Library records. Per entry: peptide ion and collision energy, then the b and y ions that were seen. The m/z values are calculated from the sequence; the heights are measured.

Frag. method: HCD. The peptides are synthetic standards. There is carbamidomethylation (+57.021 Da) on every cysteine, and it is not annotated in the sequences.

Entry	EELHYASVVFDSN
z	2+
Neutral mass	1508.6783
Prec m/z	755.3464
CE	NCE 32
133.061 (I=81) (y1)
220.093 (I=100) (y2)
259.092 (I=6) (b2)
335.120 (I=25) (y3)
372.177 (I=9) (b3)
415.688 (I=3) (b7(2+))
465.222 (I=4) (b8(2+))
482.188 (I=19) (y4)
509.235 (I=68) (b4)
514.756 (I=4) (b9(2+))
581.257 (I=6) (y5)
626.304 (I=6) (y11(2+))
672.299 (I=62) (b5)
743.336 (I=65) (b6)
830.368 (I=62) (b7)
929.436 (I=77) (b8)
1028.505 (I=95) (b9)
1175.573 (I=10) (b10)
1290.600 (I=12) (b11)
1377.632 (I=3) (b12)

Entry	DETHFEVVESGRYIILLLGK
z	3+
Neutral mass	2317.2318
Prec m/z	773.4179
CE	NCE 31
147.113 (I=36) (y1)
204.134 (I=89) (y2)
245.077 (I=25) (b2)
317.218 (I=61) (y3)
430.302 (I=14) (y4)
483.183 (I=39) (b4)
543.386 (I=7) (y5)
616.890 (I=18) (y11(2+))
630.252 (I=21) (b5)
730.945 (I=11) (y13(2+))
759.294 (I=18) (b6)
775.350 (I=25) (b13(2+))
780.480 (I=18) (y14(2+))
831.892 (I=64) (b14(2+))
845.001 (I=43) (y15(2+))
858.363 (I=18) (b7)
888.434 (I=100) (b15(2+))
918.535 (I=79) (y16(2+))
944.976 (I=86) (b16(2+))
987.065 (I=21) (y17(2+))
1001.518 (I=32) (b17(2+))

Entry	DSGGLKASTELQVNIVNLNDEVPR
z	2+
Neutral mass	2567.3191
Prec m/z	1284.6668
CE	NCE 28
272.172 (I=100) (y2)
317.109 (I=50) (b4)
371.240 (I=33) (y3)
430.193 (I=50) (b5)
500.283 (I=67) (y4)
615.310 (I=17) (y5)
629.325 (I=67) (b7)
716.357 (I=33) (b8)
729.353 (I=33) (y6)
842.437 (I=17) (y7)
946.448 (I=33) (b10)
956.480 (I=83) (y8)
1055.548 (I=67) (y9)
1059.532 (I=33) (b11)
1070.074 (I=33) (y19(2+))
1168.632 (I=17) (y10)
1187.590 (I=17) (b12)
1227.153 (I=50) (y23(2+))
1282.675 (I=83) (y11)
1381.743 (I=50) (y12)
1509.802 (I=50) (y13)
1513.786 (I=17) (b15)
1612.854 (I=17) (b16)
1622.886 (I=33) (y14)
1940.008 (I=17) (y17)

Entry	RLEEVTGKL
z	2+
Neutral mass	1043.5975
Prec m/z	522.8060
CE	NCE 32
132.102 (I=5) (y1)
260.197 (I=18) (y2)
270.192 (I=2) (b2)
317.218 (I=10) (y3)
399.235 (I=7) (b3)
418.266 (I=6) (y4)
457.259 (I=3) (b8(2+))
517.334 (I=2) (y5)
528.278 (I=34) (b4)
627.346 (I=40) (b5)
728.394 (I=65) (b6)
785.415 (I=100) (b7)
913.510 (I=14) (b8)

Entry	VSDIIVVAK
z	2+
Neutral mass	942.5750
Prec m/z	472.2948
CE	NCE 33
147.113 (I=18) (y1)
187.108 (I=35) (b2)
218.150 (I=32) (y2)
302.135 (I=24) (b3)
317.218 (I=52) (y3)
415.219 (I=14) (b4)
416.287 (I=43) (y4)
528.303 (I=40) (b5)
529.371 (I=43) (y5)
627.371 (I=13) (b6)
642.455 (I=26) (y6)
757.482 (I=60) (y7)
844.514 (I=100) (y8)

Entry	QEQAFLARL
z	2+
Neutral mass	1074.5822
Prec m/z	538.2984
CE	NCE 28
132.102 (I=6) (y1)
258.108 (I=30) (b2)
288.203 (I=18) (y2)
310.200 (I=4) (y5(2+))
359.240 (I=52) (y3)
386.167 (I=11) (b3)
409.748 (I=3) (y7(2+))
457.204 (I=3) (b4)
472.324 (I=86) (y4)
472.751 (I=22) (b8(2+))
619.393 (I=100) (y5)
690.430 (I=84) (y6)
818.488 (I=79) (y7)
947.531 (I=14) (y8)